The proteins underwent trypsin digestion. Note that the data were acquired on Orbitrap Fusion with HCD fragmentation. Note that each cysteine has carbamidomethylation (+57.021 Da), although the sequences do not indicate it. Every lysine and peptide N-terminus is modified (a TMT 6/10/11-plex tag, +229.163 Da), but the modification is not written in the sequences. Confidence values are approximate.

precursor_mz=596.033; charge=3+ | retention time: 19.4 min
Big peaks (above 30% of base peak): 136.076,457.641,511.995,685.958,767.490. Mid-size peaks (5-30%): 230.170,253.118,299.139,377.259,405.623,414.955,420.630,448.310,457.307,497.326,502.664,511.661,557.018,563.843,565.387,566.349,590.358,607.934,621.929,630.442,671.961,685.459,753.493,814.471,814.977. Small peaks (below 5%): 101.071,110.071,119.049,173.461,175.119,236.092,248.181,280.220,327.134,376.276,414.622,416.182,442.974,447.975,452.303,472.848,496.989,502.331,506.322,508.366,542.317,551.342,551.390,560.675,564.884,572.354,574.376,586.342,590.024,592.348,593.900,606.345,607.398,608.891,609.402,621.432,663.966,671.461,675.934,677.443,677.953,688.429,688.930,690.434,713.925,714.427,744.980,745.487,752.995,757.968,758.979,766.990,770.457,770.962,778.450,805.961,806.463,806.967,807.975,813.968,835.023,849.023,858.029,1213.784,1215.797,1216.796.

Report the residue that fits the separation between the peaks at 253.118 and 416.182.
The spacing comes out at 163.064. That corresponds to tyrosine (Y), residue mass 163.063.

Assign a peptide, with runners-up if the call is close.
KKANLQYYA (99%)

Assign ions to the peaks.
101.071 = imm Q, 136.076 = imm Y, 230.170 = intact tag, 253.118 = y2, 416.182 = y3, 472.848 = b2++, 508.366 = b3++, 565.387 = b4++, 590.024 = prec-H2O+++, 590.358 = prec-NH3+++, 621.929 = b5++, 677.443 = b6-NH3++, 685.958 = b6++, 758.979 = b7-NH3++, 767.490 = b7++, 849.023 = b8++

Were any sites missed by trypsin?
The number of missed sites is 2: after K1 and K2.

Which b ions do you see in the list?
b2, b3, b4, b5, b6, b7 and b8.

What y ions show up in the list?
y2 and y3.